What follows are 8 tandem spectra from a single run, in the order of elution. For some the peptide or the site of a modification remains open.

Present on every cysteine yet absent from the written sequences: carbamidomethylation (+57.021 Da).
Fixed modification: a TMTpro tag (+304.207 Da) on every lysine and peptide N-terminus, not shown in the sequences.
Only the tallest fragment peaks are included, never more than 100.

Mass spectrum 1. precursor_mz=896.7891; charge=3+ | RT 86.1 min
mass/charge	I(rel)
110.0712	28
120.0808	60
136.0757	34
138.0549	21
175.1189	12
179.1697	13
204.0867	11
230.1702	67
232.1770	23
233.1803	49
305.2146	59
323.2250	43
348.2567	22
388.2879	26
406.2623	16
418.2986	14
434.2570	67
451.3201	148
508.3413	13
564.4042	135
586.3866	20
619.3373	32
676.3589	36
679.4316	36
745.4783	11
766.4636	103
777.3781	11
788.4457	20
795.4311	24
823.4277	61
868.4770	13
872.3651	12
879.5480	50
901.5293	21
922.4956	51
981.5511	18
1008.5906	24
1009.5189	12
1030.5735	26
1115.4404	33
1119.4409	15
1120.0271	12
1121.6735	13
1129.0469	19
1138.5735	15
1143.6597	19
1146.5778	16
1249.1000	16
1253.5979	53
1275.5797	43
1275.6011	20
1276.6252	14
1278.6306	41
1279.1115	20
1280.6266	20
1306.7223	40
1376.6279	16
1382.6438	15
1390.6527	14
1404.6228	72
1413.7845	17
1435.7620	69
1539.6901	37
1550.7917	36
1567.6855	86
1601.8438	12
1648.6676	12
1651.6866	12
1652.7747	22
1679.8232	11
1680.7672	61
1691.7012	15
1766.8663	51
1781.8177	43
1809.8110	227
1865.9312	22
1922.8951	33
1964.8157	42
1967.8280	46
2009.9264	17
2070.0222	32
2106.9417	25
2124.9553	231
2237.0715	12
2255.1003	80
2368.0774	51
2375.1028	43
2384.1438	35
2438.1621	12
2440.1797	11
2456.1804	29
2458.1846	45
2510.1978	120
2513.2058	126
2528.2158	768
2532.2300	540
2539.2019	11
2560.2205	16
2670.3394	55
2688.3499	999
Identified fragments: y1 +K at 451.3201, y2 +I at 564.4042, y3 +D at 679.4316, y4 +S at 766.4636, y5 +I at 879.5480, y6 +E at 1008.5906, y7 +L at 1121.6735, y9 +E[+21.9819]Y at 1435.7620, y10 +D at 1550.7917, y11 +E at 1679.8232, y12 +S at 1766.8663, y13 +V at 1865.9312, y15 +GF at 2070.0222, y17 +GQ at 2255.1003, b1 +E at 434.2570, b3 +GQ at 619.3373, b4 +G at 676.3589, b5 +F at 823.4277, b6 +V at 922.4956, b7 +S at 1009.5189, b8 +E at 1138.5735, b9 +D at 1253.5979, b10 +E[+21.9819] at 1404.6228, b11 +Y at 1567.6855, b12 +L at 1680.7672, b13 +E at 1809.8110, b14 +I at 1922.8951, b15 +S at 2009.9264, b16 +D at 2124.9553, b16-18 at 2106.9417, a1 at 406.2623, a5 at 795.4311, a10 at 1376.6279, a11 at 1539.6901, a12 at 1652.7747, a13 at 1781.8177, p at 2688.3499, imm F at 120.0808, imm Y at 136.0757, whole tag at 305.2146
Hits:
1) EGQGFVSEDEYLEISDIK with a sodium ion in place of a proton (+21.982 Da); the site is not settled, 90%
From protein: Opioid-binding protein/cell adhesion molecule (Opcml, P32736)

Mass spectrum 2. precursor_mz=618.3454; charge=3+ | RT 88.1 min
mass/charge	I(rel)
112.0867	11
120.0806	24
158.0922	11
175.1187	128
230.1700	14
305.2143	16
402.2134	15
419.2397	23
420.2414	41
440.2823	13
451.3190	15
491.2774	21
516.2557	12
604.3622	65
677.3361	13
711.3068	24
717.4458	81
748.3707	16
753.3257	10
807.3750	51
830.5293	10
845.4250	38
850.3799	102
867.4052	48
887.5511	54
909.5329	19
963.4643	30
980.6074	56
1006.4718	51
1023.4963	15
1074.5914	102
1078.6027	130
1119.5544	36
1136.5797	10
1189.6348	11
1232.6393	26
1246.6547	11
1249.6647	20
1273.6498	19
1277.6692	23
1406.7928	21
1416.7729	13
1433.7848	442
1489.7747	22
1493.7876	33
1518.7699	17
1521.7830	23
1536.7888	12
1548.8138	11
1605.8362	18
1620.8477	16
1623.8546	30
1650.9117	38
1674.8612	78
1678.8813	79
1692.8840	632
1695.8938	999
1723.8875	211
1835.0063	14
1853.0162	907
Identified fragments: no ion series assigned
Hits: unassigned

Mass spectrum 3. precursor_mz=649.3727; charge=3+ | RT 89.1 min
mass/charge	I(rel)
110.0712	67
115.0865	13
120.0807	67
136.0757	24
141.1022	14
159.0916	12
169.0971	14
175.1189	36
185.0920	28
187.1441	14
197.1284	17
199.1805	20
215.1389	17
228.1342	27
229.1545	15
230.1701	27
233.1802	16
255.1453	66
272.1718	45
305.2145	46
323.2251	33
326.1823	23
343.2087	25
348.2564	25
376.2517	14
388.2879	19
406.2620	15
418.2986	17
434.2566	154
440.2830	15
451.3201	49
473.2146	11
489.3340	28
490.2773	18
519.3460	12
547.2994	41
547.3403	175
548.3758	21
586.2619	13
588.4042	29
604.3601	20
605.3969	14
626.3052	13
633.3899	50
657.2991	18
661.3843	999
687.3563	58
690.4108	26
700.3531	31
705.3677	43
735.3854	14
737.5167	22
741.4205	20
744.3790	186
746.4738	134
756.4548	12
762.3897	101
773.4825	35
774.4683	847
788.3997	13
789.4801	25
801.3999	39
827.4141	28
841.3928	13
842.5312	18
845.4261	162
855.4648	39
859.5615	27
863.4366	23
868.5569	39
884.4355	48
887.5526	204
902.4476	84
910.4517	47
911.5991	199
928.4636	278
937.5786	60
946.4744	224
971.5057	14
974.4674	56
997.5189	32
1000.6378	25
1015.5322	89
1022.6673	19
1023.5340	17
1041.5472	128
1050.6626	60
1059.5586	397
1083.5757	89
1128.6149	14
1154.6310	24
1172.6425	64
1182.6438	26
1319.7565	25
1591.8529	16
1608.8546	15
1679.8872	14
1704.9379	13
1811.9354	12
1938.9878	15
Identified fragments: no ion series assigned
Hits: unidentified

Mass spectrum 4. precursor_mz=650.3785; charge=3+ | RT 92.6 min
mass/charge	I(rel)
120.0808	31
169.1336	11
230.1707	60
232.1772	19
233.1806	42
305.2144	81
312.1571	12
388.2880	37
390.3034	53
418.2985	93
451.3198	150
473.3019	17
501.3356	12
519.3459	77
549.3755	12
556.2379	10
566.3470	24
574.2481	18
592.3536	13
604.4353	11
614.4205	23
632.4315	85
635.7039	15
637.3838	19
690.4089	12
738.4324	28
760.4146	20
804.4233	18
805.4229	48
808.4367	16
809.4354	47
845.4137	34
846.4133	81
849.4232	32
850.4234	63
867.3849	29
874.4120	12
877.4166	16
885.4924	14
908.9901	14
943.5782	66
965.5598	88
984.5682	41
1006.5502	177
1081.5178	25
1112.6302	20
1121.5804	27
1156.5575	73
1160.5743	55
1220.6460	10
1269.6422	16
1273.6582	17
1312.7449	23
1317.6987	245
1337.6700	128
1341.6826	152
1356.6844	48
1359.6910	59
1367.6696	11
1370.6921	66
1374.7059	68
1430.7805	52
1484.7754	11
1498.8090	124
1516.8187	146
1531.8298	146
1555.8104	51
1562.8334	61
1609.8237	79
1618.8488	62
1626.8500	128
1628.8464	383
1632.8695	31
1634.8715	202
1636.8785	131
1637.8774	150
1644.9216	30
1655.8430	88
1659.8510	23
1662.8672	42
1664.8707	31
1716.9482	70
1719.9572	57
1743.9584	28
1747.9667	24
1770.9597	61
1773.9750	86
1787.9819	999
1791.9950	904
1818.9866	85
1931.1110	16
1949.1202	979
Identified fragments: y1 +K at 451.3198, y2 +D at 566.3470, y3 +A at 637.3838, y4 +T at 738.4324, y6 +FV at 984.5682, y7 +D[+21.9819] at 1121.5804, y8 +V at 1220.6460, y9 +P at 1317.6987, y10 +L at 1430.7805, y11 +T at 1531.8298, b1 +I at 418.2985, b2 +T at 519.3459, b3 +L at 632.4315, b6 +PVD[+21.9819] at 965.5598, b7 +F at 1112.6302, b9 +VT at 1312.7449, b11 +AD at 1498.8090, b2-18 at 501.3356, b3-18 at 614.4205, a1 at 390.3034, a3 at 604.4353, p at 1949.1202, imm F at 120.0808, whole tag at 305.2144
Hits:
1) ITLPVDFVTADK, carrying a sodium ion in place of a proton (+21.982 Da) at an undetermined site, 90%
From protein: Phosphoglycerate kinase 1 (Pgk1, P16617)

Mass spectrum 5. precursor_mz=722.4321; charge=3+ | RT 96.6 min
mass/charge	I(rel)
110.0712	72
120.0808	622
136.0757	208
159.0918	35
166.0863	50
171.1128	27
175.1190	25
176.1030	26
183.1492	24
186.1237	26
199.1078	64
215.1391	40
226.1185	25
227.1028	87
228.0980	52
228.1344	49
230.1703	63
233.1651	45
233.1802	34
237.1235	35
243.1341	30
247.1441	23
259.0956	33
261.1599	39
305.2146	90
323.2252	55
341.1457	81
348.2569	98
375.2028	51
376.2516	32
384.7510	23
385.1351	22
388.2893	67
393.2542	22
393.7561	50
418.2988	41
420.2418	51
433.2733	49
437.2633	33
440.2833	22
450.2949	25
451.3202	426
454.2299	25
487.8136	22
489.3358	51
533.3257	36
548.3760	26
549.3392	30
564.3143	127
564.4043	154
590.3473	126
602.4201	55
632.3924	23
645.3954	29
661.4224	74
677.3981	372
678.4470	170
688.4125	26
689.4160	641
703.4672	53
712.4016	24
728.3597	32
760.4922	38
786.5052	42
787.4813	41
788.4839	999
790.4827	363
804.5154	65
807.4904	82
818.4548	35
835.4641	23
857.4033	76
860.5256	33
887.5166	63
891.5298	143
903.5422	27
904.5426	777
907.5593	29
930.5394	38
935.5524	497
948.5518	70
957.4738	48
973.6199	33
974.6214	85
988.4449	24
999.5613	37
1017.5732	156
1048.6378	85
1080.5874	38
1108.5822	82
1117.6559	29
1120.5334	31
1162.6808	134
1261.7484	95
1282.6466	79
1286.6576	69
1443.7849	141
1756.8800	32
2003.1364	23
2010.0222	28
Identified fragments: y1 +K at 451.3202, y2 +L at 564.4043, y3 +N at 678.4470, y4 +E at 807.4904, y5 +P at 904.5426, y7 +NV at 1117.6559, b1 +D at 420.2418, b2 +L at 533.3257, b3 +G at 590.3473, b4 +V at 689.4160, b5 +V at 788.4839, b6 +F at 935.5524, b7 +L at 1048.6378, b8 +N at 1162.6808, b9 +V at 1261.7484, y3-17 at 661.4224, y5-17 at 887.5166, a5 at 760.4922, a6 at 907.5593, int. LG at 171.1128, int. PE-28 at 199.1078, int. PE at 227.1028, int. LN at 228.1344, int. FL-28 at 233.1651, int. VF at 247.1441, int. FL at 261.1599, int. PEN at 341.1457, int. FLN at 375.2028, int. PENL at 454.2299, imm F at 120.0808, whole tag at 305.2146
Hits:
1) DLGVVFLNVPENLK, 99%
Elemental formula: C88[13C]14H167N19[15N]4O27
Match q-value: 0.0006
From protein: Microtubule-associated protein 1B (Map1b, P15205)
Termini: one end was not made by the enzyme
Residues the ladder does not order: none

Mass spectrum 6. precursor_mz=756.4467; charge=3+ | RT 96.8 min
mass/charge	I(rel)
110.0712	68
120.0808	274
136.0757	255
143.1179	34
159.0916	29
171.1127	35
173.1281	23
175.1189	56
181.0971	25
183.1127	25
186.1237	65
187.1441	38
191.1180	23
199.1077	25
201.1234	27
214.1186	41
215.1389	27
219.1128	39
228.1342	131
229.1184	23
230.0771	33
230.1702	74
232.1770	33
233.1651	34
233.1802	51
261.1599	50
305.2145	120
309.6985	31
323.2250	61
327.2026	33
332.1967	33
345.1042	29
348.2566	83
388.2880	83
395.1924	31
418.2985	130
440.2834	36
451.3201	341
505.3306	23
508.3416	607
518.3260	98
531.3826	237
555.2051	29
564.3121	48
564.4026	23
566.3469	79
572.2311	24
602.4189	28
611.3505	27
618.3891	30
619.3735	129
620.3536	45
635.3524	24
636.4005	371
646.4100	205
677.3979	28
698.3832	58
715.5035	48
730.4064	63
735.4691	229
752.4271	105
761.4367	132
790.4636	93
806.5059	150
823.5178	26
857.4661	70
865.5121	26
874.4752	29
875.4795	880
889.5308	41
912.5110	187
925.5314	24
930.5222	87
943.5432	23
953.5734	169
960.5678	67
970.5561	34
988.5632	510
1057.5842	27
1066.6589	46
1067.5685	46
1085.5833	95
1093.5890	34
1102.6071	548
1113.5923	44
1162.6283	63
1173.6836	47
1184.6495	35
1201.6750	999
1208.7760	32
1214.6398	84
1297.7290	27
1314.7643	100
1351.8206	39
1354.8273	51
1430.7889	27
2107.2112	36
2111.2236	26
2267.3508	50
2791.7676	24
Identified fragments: y1 +K at 451.3201, y2 +G at 508.3416, y3 +Q at 636.4005, y4 +V at 735.4691, y5 +A at 806.5059, y6 +F at 953.5734, y7 +I at 1066.6589, b1 +L at 418.2985, b2 +I at 531.3826, b3 +D at 646.4100, b4 +N[+0.9840] at 761.4367, b5 +N at 875.4795, b6 +I at 988.5632, b7 +N at 1102.6071, b8 +V at 1201.6750, b9 +I at 1314.7643, y3-18 at 618.3891, y3-17 at 619.3735, b5-18 at 857.4661, b6-18 at 970.5561, b7-17 at 1085.5833, b8-17 at 1184.6495, b9-17 at 1297.7290, a6 at 960.5678, a8 at 1173.6836, int. AV-28 at 143.1179, int. AV at 171.1127, int. NV-28 at 186.1237, int. FA-28 at 191.1180, int. ID-28 at 201.1234, int. NV at 214.1186, int. FA at 219.1128, int. NI at 228.1342, int. ID at 229.1184, int. N[+0.9840]N at 230.0771, int. IF-28 at 233.1651, int. IF at 261.1599, int. INV at 327.2026, int. IFA at 332.1967, int. DN[+0.9840]N at 345.1042, int. INVI at 440.2834, imm F at 120.0808, whole tag at 305.2145
Hits:
1) LIDN[+0.9840]NINVIFAVQGK, 98%
Elemental formula: C91[13C]14H173N21[15N]4O29
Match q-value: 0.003
From protein: Integrin beta (Itgb8, A0ABK0L719)
Residues the ladder does not order: none

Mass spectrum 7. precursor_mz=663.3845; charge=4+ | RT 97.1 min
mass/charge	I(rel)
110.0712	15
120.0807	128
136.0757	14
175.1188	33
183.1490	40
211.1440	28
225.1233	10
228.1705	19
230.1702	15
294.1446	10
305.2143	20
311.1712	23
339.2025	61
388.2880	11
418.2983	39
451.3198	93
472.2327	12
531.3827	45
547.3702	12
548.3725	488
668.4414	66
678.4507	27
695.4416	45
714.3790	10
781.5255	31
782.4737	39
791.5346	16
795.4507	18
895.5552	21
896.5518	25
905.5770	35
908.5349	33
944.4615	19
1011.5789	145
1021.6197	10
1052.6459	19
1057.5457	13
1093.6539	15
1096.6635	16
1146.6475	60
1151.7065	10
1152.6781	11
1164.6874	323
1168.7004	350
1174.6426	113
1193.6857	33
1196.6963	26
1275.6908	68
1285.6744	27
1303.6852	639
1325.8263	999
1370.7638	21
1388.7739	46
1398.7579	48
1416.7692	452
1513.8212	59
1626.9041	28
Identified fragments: y1 +K at 451.3198, y2 +P at 548.3725, y3 +F at 695.4416, y4 +S at 782.4737, y5 +L at 895.5552, b1 +I at 418.2983, b2 +L at 531.3827, b3 +H at 668.4414, b4 +I at 781.5255, b5 +D at 896.5518, b6 +D at 1011.5789, b7 +Y at 1174.6426, b8 +E at 1303.6852, b9 +L at 1416.7692, b10 +P at 1513.8212, b11 +L at 1626.9041, b8-18 at 1285.6744, b9-18 at 1398.7579, a7 at 1146.6475, a8 at 1275.6908, a9 at 1388.7739, int. LP-28 at 183.1490, int. LP at 211.1440, int. PLQ at 339.2025, imm H at 110.0712, imm F at 120.0807, imm Y at 136.0757, whole tag at 305.2143
Hits:
1) ILHIDDYELPLQLSFPK isolated at M+1, 99%
Elemental formula: C113[13C]14H199N23[15N]4O33
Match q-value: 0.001
From protein: Inactive dipeptidyl peptidase 10 (Dpp10, Q6Q629)
Residues the ladder does not order: none

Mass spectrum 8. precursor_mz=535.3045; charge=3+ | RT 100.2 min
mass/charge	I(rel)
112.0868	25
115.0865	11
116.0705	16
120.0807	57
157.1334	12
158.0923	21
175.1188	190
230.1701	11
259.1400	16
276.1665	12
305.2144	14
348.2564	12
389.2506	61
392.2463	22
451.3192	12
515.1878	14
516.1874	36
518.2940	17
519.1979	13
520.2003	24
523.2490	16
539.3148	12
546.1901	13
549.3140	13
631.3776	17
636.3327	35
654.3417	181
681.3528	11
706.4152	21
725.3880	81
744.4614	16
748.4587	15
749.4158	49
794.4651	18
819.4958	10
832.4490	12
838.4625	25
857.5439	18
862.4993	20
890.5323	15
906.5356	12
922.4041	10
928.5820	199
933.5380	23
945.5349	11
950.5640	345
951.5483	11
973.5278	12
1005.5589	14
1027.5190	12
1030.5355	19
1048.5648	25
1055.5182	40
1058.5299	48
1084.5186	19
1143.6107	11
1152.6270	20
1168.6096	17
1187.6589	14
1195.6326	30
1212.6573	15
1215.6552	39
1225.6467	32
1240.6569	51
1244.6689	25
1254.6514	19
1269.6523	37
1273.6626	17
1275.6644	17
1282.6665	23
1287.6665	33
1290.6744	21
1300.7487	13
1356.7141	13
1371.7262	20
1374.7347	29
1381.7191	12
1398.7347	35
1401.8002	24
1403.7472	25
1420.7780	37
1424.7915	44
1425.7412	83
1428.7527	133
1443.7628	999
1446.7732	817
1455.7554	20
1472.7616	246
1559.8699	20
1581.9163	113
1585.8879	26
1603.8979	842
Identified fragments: y1 +R at 175.1188, y2 +T at 276.1665, y3 +L at 389.2506, y4 +E at 518.2940, y5 +I at 631.3776, y6 +L at 744.4614, y7 +L at 857.5439, y8 +A at 928.5820, y10 +FD[+21.9819] at 1212.6573, b1 +S at 392.2463, b2 +F at 539.3148, b6 at 973.5278, b8 +IE at 1215.6552, y1-17 at 158.0923, y2-17 at 259.1400, y9-17 at 1048.5648, y10-17 at 1195.6326, a6 at 945.5349, a8 at 1187.6589, p at 1603.8979, imm R-17 at 112.0868, imm F at 120.0807, whole tag at 305.2144
Hits:
1) SFDALLIELTR with a sodium ion in place of a proton (+21.982 Da); the site is not settled, 40%

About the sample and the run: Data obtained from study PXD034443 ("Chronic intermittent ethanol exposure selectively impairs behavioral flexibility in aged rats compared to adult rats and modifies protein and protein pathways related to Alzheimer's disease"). The material is from Rattus norvegicus. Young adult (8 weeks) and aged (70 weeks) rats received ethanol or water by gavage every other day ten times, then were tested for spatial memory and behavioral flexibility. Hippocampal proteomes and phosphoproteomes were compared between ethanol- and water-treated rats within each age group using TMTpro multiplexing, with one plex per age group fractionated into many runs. Recorded for this sample: material: hippocampus; time: aged (70 weeks old at start); tmt mix: ethanol gavage and water gavage rats; fraction: 12. The peptides result from digestion with trypsin. Acquisition was done on Q Exactive HF.